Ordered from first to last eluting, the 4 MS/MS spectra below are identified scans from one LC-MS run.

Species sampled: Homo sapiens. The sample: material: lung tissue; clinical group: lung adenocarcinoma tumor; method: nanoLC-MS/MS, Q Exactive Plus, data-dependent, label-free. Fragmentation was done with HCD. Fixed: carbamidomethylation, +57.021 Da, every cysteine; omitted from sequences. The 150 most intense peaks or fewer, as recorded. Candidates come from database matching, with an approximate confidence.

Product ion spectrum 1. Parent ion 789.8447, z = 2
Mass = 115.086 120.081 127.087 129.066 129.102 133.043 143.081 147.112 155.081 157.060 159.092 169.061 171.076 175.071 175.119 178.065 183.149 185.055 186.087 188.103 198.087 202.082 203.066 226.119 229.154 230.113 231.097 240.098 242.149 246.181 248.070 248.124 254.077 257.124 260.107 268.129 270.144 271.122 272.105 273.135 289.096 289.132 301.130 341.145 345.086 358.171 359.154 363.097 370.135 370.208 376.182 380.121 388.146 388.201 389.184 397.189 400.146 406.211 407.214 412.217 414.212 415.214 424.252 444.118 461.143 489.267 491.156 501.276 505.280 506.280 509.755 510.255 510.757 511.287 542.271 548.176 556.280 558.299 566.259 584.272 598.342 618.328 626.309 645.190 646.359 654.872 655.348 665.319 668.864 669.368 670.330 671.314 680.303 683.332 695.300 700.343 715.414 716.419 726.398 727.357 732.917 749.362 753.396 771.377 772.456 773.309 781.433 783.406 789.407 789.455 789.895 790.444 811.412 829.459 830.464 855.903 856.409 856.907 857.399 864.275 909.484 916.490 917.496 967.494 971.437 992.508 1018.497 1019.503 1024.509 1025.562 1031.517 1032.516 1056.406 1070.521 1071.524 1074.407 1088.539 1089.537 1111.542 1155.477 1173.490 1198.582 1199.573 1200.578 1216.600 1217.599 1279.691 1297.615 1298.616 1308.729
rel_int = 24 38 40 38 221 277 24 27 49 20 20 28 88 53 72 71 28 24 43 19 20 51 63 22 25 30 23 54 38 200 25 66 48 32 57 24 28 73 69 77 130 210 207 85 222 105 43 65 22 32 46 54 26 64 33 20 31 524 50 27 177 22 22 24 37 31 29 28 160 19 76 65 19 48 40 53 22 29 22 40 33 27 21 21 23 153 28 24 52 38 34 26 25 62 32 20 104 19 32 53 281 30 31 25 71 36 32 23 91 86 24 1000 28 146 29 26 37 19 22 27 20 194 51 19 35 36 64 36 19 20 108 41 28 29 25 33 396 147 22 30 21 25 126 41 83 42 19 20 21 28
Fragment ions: 246.18 = y2; 406.21 = y3; 505.28 = y4; 715.41 = y6; 829.46 = y8; 916.49 = y9; 1031.52 = y10; 1088.54 = y11; 1216.60 = y12; 203.07 = b2; 363.10 = b3; 491.16 = b4; 548.18 = b5; 864.28 = b9; 1074.41 = b11; 1173.49 = b12; 229.15 = y2-NH3; 388.20 = y3-H2O; 389.18 = y3-NH3; 1070.52 = y11-H2O; 1198.58 = y12-H2O; 1199.57 = y12-NH3; 680.30 = y13-NH3++; 185.06 = b2-H2O; 345.09 = b3-H2O; 645.19 = b6-H2O; 1056.41 = b11-H2O; 1155.48 = b12-H2O; 175.07 = a2; 202.08 = int(SGG); 388.15 = int(QGDS); 461.14 = int(CQGD); 598.34 = int(PLVCK); 133.04 = imm(C(cam)); 407.21 = y3 isotope; 506.28 = y4 isotope; 716.42 = y6 isotope; 830.46 = y8 isotope; 917.50 = y9 isotope; 1032.52 = y10 isotope; 1071.52 = y11-H2O isotope; 1089.54 = y11 isotope; 1200.58 = y12-NH3 isotope; 1217.60 = y12 isotope
Ranked matches:
#1 DSCQGDSGGPLVCKV (0.99)
Order not fixed by the main ion series: D1-S2, P10-L11, K14-V15

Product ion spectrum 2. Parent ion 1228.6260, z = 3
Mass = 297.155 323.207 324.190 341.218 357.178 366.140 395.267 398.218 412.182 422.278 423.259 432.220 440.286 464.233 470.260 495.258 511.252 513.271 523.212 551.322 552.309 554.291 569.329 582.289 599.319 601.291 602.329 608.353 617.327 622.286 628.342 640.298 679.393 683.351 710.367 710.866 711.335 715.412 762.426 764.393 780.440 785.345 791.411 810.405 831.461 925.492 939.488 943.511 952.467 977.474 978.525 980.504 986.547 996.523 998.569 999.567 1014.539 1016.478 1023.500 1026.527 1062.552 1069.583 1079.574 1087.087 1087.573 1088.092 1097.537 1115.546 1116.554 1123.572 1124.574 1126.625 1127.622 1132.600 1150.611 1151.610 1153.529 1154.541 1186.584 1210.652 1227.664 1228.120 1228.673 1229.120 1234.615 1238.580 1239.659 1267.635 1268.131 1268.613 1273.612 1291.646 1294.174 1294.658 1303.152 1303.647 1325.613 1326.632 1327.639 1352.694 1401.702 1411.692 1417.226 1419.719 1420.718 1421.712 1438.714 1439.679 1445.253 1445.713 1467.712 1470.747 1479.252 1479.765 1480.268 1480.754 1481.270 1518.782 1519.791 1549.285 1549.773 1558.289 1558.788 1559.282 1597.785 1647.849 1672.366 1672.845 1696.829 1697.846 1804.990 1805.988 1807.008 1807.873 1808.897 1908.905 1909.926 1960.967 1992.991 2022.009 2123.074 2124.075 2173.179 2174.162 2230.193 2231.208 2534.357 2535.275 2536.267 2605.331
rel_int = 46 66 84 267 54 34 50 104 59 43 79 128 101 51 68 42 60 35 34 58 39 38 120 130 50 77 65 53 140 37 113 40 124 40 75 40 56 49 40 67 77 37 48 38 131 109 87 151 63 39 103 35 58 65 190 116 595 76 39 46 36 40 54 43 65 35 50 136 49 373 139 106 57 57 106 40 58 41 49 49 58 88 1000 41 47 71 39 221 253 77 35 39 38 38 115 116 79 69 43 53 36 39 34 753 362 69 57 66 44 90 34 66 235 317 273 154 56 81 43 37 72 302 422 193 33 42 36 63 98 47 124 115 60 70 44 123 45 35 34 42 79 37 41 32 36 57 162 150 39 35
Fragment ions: 464.23 = y3; 601.29 = y4; 939.49 = y7; 1026.53 = y8; 1123.57 = y9; 1419.72 = y12; 710.37 = y12++; 1518.78 = y13; 1647.85 = y14; 1807.87 = y15; 1908.91 = y16; 2022.01 = y17; 2123.07 = y18; 1267.64 = y23++; 2605.33 = y24; 1303.15 = y24++; 1352.69 = y25++; 1558.29 = y30++; 341.22 = b3; 440.29 = b4; 569.33 = b5; 980.50 = b10; 1079.57 = b11; 1150.61 = b12; 1234.62 = y10-NH3; 1401.70 = y12-H2O; 1294.66 = y24-NH3++; 1549.29 = y30-H2O++; 323.21 = b3-H2O; 324.19 = b3-NH3; 422.28 = b4-H2O; 423.26 = b4-NH3; 551.32 = b5-H2O; 552.31 = b5-NH3; 1062.55 = b11-NH3; 1132.60 = b12-H2O; 1445.71 = b16-NH3; 297.16 = int(PAQ); 412.18 = int(PEGGA); 511.25 = int(PEGGAV); 513.27 = int(PGGTVT); 710.87 = y12++ isotope; 1124.57 = y9 isotope; 1151.61 = b12 isotope; 1268.13 = y23++ isotope; 1303.65 = y24++ isotope; 1420.72 = y12 isotope; 1421.71 = y12 2nd isotope; 1519.79 = y13 isotope; 1558.79 = y30++ isotope; 1559.28 = y30++ 2nd isotope; 2124.08 = y18 isotope
Ranked matches:
#1 QLVVEPEGGAVAPGGTVTLTCEVPAQPSPQIHWMK (0.99)
Order not fixed by the main ion series: Q1-V3, P6-A10, P13-V17, P24-Q26, P29-I31, W33-K35

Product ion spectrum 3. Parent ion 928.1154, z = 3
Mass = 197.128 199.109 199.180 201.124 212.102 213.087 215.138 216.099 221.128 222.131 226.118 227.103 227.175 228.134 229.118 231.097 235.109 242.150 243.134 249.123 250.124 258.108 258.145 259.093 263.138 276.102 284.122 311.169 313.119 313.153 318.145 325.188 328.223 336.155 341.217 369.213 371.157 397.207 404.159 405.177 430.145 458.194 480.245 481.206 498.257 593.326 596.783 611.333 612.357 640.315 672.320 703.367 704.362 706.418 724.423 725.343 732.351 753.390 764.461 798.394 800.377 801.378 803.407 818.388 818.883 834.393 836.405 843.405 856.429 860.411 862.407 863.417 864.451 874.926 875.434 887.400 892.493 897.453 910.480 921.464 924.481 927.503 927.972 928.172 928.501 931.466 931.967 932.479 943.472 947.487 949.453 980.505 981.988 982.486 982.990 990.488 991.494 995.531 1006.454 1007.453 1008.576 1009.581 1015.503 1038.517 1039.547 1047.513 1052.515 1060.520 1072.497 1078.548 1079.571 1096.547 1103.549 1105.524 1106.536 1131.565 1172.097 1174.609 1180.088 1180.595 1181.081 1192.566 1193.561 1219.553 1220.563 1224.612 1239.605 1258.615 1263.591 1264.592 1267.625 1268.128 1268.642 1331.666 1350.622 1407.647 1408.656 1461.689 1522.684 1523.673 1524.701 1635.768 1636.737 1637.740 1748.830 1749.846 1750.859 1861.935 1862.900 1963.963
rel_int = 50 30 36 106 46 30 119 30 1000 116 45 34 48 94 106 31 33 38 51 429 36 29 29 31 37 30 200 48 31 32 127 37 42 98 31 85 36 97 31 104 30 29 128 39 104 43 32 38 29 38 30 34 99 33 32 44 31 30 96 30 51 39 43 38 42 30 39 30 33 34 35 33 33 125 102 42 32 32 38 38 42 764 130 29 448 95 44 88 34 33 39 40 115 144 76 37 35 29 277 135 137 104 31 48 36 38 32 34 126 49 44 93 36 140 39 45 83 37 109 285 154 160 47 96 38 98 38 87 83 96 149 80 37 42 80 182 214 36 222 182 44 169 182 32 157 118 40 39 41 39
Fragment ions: 725.34 = y6; 862.41 = y7; 949.45 = y8; 1006.45 = y9; 1105.52 = y10; 1192.57 = y11; 596.78 = y11++; 1263.59 = y12; 1350.62 = y13; 1407.65 = y14; 1522.68 = y15; 1635.77 = y16; 818.39 = y16++; 1748.83 = y17; 874.93 = y17++; 1861.94 = y18; 931.47 = y18++; 981.99 = y19++; 1038.52 = y20++; 1131.57 = y22++; 1180.09 = y23++; 249.12 = b2; 336.16 = b3; 1267.63 = b25++; 1331.67 = y26-H2O++; 318.15 = b3-H2O; 405.18 = b4-H2O; 1015.50 = b10-H2O; 1258.62 = b25-H2O++; 221.13 = a2; 197.13 = int(IT-H2O); 199.18 = int(IL-CO); 201.12 = int(DI-CO); 215.14 = int(IT); 216.10 = int(GSA); 227.18 = int(IL); 229.12 = int(DI); 235.11 = int(FS); 258.15 = int(ASV); 284.12 = int(PAD); 328.22 = int(ITI); 371.16 = int(SPAD); 397.21 = int(PADI); 498.26 = int(PADIT); 222.13 = a2 isotope; 250.12 = b2 isotope; 818.88 = y16++ isotope; 863.42 = y7 isotope; 875.43 = y17++ isotope; 931.97 = y18++ isotope; 982.49 = y19++ isotope; 982.99 = y19++ 2nd isotope; 1007.45 = y9 isotope; 1106.54 = y10 isotope; 1180.60 = y23++ isotope; 1193.56 = y11 isotope; 1264.59 = y12 isotope; 1268.13 = b25++ isotope; 1408.66 = y14 isotope; 1749.85 = y17 isotope; 1750.86 = y17 2nd isotope
Ranked matches:
#1 TFSSPADITILLDGSASVGSHNFDTTK with an M+1 precursor (0.90)
Order not fixed by the main ion series: T1-F2, A6-D7, N22-T25, T26-K27

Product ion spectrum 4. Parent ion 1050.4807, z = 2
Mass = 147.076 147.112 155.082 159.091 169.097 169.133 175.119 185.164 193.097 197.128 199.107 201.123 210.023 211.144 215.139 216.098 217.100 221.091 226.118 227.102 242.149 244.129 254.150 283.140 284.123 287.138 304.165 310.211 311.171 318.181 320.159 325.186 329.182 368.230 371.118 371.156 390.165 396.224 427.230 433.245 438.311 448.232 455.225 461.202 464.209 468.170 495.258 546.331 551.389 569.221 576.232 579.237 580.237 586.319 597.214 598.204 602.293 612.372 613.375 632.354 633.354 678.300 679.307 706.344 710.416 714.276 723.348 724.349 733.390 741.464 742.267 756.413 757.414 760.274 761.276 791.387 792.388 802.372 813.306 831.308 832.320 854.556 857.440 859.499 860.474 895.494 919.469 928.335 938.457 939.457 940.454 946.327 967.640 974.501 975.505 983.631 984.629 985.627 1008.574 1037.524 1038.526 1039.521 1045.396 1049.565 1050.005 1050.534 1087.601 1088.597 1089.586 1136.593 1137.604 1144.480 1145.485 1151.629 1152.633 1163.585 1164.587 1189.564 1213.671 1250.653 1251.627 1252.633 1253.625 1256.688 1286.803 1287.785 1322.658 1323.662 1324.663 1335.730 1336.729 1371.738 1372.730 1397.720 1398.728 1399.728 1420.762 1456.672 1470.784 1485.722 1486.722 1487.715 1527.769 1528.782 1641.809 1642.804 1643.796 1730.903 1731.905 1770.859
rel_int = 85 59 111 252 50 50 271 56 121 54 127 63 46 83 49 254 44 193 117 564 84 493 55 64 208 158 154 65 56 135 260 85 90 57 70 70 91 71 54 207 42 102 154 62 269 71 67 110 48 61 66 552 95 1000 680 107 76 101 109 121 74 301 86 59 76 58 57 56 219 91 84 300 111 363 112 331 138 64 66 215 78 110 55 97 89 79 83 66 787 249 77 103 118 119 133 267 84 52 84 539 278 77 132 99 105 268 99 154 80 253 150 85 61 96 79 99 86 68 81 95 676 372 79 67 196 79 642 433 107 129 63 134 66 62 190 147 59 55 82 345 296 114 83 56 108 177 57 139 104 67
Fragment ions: 175.12 = y1; 464.21 = y4; 579.24 = y5; 678.30 = y6; 791.39 = y7; 938.46 = y8; 1037.52 = y9; 1136.59 = y10; 1251.63 = y11; 1322.66 = y12; 1485.72 = y13; 371.12 = b4-NH3; 468.17 = b5-NH3; 597.21 = b6-NH3; 760.27 = b7-NH3; 831.31 = b8-NH3; 1144.48 = b11-NH3; 216.10 = a2; 284.12 = int(GPE); 371.16 = int(SGPE); 390.17 = int(PEY); 461.20 = int(PEYA); 576.23 = int(PEYAD); 217.10 = a2 isotope; 580.24 = y5 isotope; 679.31 = y6 isotope; 761.28 = b7-NH3 isotope; 792.39 = y7 isotope; 939.46 = y8 isotope; 940.45 = y8 2nd isotope; 1038.53 = y9 isotope; 1039.52 = y9 2nd isotope; 1137.60 = y10 isotope; 1145.49 = b11-NH3 isotope; 1252.63 = y11 isotope; 1323.66 = y12 isotope; 1324.66 = y12 2nd isotope; 1486.72 = y13 isotope; 1487.72 = y13 2nd isotope
Ranked matches:
#1 QDSGPEYADVVFLVDSSDR with an M+1 precursor (0.90)
Order not fixed by the main ion series: Q1-E6, S16-D18